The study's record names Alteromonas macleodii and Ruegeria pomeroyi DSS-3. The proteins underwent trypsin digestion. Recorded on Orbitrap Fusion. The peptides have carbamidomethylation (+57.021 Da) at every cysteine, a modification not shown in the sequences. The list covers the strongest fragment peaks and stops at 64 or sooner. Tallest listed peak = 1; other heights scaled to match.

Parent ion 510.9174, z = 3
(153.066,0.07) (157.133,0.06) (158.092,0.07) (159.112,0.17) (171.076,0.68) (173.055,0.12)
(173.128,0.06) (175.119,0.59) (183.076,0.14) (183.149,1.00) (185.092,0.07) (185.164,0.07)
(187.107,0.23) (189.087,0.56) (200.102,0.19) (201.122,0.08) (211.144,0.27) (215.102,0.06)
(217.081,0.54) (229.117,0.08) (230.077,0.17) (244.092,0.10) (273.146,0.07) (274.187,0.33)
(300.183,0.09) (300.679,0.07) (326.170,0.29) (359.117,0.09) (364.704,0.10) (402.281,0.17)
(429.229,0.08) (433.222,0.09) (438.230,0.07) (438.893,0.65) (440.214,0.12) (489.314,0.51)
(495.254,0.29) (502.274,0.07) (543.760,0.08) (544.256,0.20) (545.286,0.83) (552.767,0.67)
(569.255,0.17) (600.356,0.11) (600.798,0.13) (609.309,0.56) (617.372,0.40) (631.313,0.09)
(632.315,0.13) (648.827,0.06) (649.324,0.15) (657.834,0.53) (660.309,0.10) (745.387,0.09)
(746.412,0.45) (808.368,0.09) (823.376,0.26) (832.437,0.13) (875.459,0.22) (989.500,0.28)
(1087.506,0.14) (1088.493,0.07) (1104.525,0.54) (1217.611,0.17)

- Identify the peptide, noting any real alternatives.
  TDPLDNEEQSKVR
Confidence: 0.99
Could also be: nothing close

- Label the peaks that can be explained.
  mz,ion
183.149,internal PL-CO
552.767,y9++
438.893,y11+++
175.119,y1+
189.087,a2+
609.309,y10++
217.081,b2+
1104.525,y9+
657.834,y11++
489.314,y4+
746.412,y6+
617.372,y5+
274.187,y2+
326.170,internal DPL
495.254,y8++
989.500,y8+
211.144,internal PL
875.459,y7+
544.256,y9-NH3++
402.281,y3+
1217.611,y10+
569.255,internal PLDNE
230.077,internal DN
649.324,y11-NH3++
1087.506,y9-NH3+
600.798,y10-NH3++
440.214,internal PLDN
364.704,y6-H2O++
244.092,internal NE
300.183,y5-H2O++
359.117,internal DNE
543.760,y9-H2O++
429.229,y7-H2O++
201.122,internal LD-CO
229.117,internal LD
300.679,y5-NH3++
158.092,y1-NH3+
438.230,y7++
648.827,y11-H2O++